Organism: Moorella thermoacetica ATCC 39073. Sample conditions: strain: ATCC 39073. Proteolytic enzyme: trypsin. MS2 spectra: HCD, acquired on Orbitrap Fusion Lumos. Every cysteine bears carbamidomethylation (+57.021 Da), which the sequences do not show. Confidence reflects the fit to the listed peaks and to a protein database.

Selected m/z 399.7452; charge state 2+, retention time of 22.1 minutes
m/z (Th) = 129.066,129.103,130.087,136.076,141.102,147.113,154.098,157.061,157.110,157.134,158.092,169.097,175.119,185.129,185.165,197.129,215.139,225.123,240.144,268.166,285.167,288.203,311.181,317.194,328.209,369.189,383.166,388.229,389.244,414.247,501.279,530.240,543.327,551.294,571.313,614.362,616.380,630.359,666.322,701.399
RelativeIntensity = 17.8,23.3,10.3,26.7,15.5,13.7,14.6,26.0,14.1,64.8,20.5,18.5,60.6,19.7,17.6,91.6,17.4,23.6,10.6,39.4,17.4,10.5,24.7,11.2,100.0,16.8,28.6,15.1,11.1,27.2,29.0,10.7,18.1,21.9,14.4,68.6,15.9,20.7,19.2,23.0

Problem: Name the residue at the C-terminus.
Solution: R (arginine).

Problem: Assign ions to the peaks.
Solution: 157.110 = y1-H2O+ | 157.134 = a2+ | 158.092 = y1-NH3+ | 175.119 = y1+ | 185.129 = b2+ | 317.194 = y3+ | 414.247 = y4+ | 501.279 = y5+ | 614.362 = y6+

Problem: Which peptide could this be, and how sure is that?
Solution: AILSPAAR
Confidence: 99%

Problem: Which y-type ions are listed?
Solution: y1, y3, y4, y5 and y6.

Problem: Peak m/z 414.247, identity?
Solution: m/z 414.247 is due to y4+, that is, the last 4 residues (PAAR), charge 1+.

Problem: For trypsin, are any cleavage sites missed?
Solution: Zero.

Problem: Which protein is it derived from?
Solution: L-seryl-tRNA(Sec) selenium transferase (selA, Q2RFK3), residues 95 to 102 (shared; other genes: 1).